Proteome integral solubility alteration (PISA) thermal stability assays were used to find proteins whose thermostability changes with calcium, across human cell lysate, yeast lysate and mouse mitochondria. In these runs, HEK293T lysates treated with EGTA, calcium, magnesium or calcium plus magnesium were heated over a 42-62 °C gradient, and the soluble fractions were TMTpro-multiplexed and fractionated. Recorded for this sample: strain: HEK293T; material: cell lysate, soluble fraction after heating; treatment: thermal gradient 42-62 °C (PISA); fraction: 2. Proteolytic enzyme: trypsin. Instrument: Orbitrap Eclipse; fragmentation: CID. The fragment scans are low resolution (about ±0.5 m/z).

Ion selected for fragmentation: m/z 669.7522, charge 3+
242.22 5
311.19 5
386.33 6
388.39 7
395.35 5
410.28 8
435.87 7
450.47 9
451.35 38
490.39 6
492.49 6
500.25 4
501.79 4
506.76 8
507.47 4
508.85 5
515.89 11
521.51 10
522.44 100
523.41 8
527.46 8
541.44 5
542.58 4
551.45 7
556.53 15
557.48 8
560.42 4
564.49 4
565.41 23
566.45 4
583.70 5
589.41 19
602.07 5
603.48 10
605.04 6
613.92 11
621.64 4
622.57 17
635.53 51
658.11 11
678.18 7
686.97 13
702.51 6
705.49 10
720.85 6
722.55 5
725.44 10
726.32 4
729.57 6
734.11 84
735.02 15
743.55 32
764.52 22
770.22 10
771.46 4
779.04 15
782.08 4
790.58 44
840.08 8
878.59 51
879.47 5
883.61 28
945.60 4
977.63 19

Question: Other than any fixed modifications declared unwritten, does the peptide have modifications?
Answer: Yes - a TMTpro tag on K7 and a TMTpro tag on K13.

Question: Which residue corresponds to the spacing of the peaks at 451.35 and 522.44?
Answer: For a gap of 71.09, the match is alanine (A), with residue mass 71.04.

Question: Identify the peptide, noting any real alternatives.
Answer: LQSVLGK[+304.2071]VNEIAK[+304.2071] (prob. 99%)

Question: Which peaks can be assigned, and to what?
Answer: y1 +K[+304.2071] = 451.35 | y2 +A = 522.44 | y3 +I = 635.53 | y4 +E = 764.52 | y5 +N = 878.59 | y6 +V = 977.63 | y7^2 +K[+304.2071] = 705.49 | y8^2 +G = 734.11 | y9^2 +L = 790.58 | y9^3 = 527.46 | y10^2 +V = 840.08 | y11^2 +S = 883.61 | y11^3 = 589.41 | b2 +LQ = 242.22 | b5 +SVL = 541.44 | b7^2 +GK[+304.2071] = 515.89 | b8^2 +V = 565.41 | b9^2 +N = 622.57 | b10^2 +E = 686.97 | b11^2 +I = 743.55 | b12^2 +A = 779.04 | b3-H2O = 311.19 | b4-H2O = 410.28 | b8-H2O^2 = 556.53 | b12-H2O^2 = 770.22 | y5 iso1 = 879.47

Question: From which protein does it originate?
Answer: Dynactin subunit 2 (DCTN2, Q13561), residues 283 to 295.

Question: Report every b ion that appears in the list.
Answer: b2, b5, b7, b8, b9, b10, b11 and b12.